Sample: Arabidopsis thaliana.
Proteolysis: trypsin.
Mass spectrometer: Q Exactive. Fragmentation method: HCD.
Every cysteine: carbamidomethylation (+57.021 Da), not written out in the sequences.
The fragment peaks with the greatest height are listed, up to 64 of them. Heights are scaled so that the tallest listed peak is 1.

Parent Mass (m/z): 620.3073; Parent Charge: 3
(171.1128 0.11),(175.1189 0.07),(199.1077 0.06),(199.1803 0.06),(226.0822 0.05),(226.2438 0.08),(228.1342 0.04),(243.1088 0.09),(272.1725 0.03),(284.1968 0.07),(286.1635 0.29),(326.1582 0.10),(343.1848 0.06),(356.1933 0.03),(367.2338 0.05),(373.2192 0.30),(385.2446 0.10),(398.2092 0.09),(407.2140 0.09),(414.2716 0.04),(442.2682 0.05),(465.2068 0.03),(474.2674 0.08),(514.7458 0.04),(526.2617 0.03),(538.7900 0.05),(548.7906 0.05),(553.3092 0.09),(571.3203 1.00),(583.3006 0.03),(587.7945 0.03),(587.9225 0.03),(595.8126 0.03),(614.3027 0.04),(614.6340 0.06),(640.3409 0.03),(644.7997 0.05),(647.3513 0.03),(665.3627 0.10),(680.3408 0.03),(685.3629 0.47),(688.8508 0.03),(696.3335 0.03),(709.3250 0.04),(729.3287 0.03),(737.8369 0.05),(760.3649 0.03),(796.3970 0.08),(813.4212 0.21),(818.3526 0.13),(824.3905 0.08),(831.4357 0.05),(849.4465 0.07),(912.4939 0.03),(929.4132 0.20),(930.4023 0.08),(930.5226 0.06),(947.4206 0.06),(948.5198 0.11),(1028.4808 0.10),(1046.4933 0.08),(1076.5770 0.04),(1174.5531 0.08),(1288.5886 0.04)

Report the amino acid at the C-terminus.
Arginine, R.

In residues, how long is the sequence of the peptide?
It contains 18 residues.

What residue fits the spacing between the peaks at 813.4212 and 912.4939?
The residue mass of valine (V) is 99.0684, which matches the gap of 99.0727.

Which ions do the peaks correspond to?
  171.1128 b2
  175.1189 y1
  199.1077 int. PT
  228.1342 int. VQ
  243.1088 int. QN
  284.1968 b3
  286.1635 y5^2+
  343.1848 y6^2+
  356.1933 y3-NH3
  367.2338 b4-H2O
  373.2192 y3
  385.2446 b4
  398.2092 y7-H2O^2+
  407.2140 y7^2+
  414.2716 a5
  442.2682 b5
  474.2674 y4
  526.2617 int. PSVQN
  548.7906 y10^2+
  553.3092 y5-H2O
  571.3203 y5
  583.3006 y11-H3PO4^2+
  614.3027 p-H2O^3+
  614.6340 p-NH3^3+
  665.3627 b8-H3PO4
  685.3629 y6
  688.8508 y14-H3PO4^2+
  709.3250 y13^2+
  729.3287 y14-NH3^2+
  737.8369 y14^2+
  796.3970 y7-NH3
  813.4212 y7
  849.4465 b10-H3PO4
  912.4939 y8
  929.4132 b10-H2O
  947.4206 b10
  948.5198 b11-H3PO4
  1028.4808 b11-H2O
  1046.4933 b11
  1076.5770 b12-H3PO4
  1174.5531 b12
  1288.5886 b13

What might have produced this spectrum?
LGLTGPGS(+79.97)PSVQNPTPTR (0.99)

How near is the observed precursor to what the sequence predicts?
The mass error is +0.8 ppm, as the calculated m/z is 620.3068.

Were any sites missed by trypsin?
Missed cleavages: none.